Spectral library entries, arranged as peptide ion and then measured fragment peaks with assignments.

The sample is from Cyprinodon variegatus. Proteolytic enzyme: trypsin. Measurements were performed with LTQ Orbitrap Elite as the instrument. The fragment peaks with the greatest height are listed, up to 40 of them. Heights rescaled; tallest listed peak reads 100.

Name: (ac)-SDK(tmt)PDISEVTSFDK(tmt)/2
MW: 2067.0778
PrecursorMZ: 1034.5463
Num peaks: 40
173.1497 4
186.1531 4
213.0871 6
229.1670 4
230.1702 93 intact tag
251.2477 87
253.2420 79
253.2542 53
255.2488 100
255.2610 49
257.2554 31
257.2680 28
259.2744 32
326.1711 5 int PDI
330.2710 9
376.2756 37 y1
429.0891 9
491.3026 9 y2
542.2454 4 int PDISE
570.3448 8 int DK(tmt)P
574.3394 11 a3
602.3347 21 b3
638.3704 6 y3
725.4011 14 y4
814.4147 41 b5
826.4551 7 y5
925.5169 11 y6
927.4965 5 b6
1014.5254 4 b7
1115.5723 3 a8
1141.5881 6 y8
1143.5780 9 b8
1242.6310 5 b9
1254.6677 7 y9
1466.7456 10 y11
1590.8563 3
1681.1110 3
1838.3387 3
1912.9415 4
1943.6592 3
Posterior probability: 0.99